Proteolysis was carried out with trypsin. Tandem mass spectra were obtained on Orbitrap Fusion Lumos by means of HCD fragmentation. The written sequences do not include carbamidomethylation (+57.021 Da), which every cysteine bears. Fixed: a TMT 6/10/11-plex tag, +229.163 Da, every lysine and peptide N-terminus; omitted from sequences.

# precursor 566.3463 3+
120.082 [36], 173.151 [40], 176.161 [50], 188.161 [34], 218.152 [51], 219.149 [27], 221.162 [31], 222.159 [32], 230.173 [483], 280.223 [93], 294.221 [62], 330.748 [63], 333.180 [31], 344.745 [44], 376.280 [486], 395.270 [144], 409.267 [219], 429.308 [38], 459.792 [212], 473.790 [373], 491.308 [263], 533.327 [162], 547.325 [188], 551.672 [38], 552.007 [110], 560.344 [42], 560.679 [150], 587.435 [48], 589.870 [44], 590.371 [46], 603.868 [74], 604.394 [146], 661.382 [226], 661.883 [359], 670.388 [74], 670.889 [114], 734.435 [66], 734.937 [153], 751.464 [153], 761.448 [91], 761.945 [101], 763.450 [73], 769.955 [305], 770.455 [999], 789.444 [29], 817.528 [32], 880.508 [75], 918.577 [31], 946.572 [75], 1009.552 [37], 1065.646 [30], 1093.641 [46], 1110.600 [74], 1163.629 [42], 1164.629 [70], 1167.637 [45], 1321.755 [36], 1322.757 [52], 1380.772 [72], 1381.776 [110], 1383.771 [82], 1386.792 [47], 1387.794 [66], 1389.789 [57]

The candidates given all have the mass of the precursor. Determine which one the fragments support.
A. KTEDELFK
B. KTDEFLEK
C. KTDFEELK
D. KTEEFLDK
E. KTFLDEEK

Answer: D, KTEEFLDK. b and y ions that find a matching peak: 11 for A, 8 for B, 8 for C, 19 for D and 8 for E.

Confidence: 0.99
Ion assignments: 120.082 imm(F); 230.173 intact tag; 294.221 b(1)++; 344.745 b(2)++; 376.280 y(1); 409.267 b(3)++; 473.790 b(4)++; 491.308 y(2); 547.325 b(5)++; 560.344 p-H2O+++; 587.435 b(1); 603.868 b(6)++; 604.394 y(3); 661.382 b(7)++; 661.883 b(7)++ isotope; 734.435 y(4)-NH3; 751.464 y(4); 817.528 b(3); 880.508 y(5); 918.577 a(4); 946.572 b(4); 1009.552 y(6); 1065.646 a(5); 1093.641 b(5); 1110.600 y(7); 1321.755 b(7); 1322.757 b(7) isotope